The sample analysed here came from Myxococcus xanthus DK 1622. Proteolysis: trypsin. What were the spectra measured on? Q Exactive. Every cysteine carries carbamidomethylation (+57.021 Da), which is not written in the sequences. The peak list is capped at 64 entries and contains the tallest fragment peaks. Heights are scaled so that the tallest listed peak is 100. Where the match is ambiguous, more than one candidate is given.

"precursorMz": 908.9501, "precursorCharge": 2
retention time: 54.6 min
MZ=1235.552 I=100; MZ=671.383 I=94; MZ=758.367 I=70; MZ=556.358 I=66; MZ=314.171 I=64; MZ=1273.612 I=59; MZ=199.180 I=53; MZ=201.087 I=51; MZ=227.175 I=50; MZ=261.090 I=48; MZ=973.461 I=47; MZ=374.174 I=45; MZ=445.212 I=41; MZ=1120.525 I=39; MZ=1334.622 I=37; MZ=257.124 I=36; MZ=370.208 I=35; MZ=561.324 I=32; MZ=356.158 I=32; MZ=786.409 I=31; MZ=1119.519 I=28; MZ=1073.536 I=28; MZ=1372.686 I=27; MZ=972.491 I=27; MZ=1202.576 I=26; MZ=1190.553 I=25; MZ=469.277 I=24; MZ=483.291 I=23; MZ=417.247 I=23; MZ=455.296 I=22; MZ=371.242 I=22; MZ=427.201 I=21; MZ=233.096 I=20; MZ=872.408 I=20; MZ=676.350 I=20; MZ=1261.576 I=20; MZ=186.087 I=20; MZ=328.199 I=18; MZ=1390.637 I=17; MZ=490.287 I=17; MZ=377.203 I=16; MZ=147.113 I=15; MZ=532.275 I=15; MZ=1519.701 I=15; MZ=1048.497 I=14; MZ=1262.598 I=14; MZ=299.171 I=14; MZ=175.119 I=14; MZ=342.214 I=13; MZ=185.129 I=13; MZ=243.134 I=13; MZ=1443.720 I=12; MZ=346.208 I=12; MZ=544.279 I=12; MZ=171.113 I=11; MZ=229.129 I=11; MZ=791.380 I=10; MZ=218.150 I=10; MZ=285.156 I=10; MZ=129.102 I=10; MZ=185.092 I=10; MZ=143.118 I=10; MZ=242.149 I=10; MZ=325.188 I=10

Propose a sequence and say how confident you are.
- AELLEAAAEQDDALTEK (prob. 90%)

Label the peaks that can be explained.
y1 147.113, y3 377.203, y4 490.287, y5 561.324, y6 676.350, y7 791.380, y10 1119.519, y11 1190.553, y13 1390.637, b2 201.087, b3 314.171, y1-H2O 129.102, y10 iso1 1120.525

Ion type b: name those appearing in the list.
b2 and b3.